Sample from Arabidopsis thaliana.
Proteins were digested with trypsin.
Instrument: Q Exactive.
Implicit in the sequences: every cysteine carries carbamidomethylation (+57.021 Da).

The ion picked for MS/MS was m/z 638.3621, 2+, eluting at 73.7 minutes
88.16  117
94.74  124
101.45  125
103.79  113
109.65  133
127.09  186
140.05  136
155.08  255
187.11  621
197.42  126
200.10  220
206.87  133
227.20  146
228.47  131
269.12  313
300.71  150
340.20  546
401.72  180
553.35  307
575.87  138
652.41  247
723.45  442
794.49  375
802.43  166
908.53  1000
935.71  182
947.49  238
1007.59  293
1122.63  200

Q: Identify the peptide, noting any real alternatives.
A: GPNVNAAVRPLPA, very strong, 99%

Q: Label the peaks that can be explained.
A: a2 (127.09) | b2 (155.08) | y2 (187.11) | b3 (269.12) | y5 (553.35) | y6 (652.41) | y7 (723.45) | y8 (794.49) | y9 (908.53) | y10 (1007.59)

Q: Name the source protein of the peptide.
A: Protein argonaute 1 (AGO1, O04379), residues 1024 to 1036 (shared; other genes: 2).